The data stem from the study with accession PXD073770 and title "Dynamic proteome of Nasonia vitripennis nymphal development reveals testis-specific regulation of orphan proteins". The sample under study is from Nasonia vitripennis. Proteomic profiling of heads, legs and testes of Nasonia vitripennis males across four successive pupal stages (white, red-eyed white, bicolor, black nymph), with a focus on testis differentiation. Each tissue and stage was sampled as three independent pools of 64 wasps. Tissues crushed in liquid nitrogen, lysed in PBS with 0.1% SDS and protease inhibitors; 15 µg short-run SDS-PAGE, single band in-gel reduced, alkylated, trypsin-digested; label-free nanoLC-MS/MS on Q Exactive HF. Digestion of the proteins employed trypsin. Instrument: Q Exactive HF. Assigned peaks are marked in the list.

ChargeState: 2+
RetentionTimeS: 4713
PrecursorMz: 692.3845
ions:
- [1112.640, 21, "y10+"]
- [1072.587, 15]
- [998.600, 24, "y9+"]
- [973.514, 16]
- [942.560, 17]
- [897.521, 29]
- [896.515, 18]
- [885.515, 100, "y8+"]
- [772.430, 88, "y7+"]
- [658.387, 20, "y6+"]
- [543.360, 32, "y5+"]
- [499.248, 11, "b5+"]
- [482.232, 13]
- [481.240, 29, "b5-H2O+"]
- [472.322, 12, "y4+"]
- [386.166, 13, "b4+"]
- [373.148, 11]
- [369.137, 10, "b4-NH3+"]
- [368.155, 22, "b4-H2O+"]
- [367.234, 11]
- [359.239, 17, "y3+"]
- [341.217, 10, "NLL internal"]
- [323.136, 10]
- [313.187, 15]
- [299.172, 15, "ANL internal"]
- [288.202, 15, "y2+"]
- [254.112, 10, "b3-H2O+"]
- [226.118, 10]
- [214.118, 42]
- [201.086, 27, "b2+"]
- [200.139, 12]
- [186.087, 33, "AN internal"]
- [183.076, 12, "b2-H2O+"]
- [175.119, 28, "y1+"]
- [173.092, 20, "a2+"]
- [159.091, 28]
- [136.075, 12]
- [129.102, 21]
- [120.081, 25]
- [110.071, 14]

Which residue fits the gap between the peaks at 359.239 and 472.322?
Between the peaks lies a gap of 113.083, matching leucine or isoleucine (L/I), for which the residue mass is 113.084.

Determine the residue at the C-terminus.
Arginine [R].

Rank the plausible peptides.
EAANLLNDALAIR - very strong, 99%

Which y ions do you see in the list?
y1, y2, y3, y4, y5, y6, y7, y8, y9 and y10.

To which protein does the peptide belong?
Kinesin light chain (A0A7M7QF02), residues 276 to 288 (other genes whose proteins hold it: 12).